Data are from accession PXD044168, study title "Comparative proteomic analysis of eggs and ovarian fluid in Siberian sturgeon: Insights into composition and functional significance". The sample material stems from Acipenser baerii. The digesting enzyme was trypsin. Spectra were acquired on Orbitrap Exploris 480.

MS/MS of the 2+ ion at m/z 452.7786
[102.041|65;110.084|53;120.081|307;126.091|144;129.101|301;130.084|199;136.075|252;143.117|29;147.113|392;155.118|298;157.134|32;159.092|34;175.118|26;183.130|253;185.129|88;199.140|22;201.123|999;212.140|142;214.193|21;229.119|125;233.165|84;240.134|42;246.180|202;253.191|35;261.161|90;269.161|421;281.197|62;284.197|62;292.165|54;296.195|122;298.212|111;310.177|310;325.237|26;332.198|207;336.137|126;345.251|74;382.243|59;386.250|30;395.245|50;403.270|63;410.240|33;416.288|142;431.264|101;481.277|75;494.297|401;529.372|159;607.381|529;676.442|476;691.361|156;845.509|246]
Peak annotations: [(201.123, "a2"), (676.442, "y6"), (147.113, "y1"), (120.081, "imm. F"), (129.101, "y1-H2O"), (332.198, "FLA internal"), (246.180, "y2"), (529.372, "y5"), (416.288, "y4"), (229.119, "b2"), (431.264, "FLAV internal"), (345.251, "y3"), (284.197, "LAV internal")]
Best match: DLFLAVVK
Confidence: 0.99
Mods: none
Error: -0.3 ppm
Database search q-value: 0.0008
Order taken from the database: D1-L2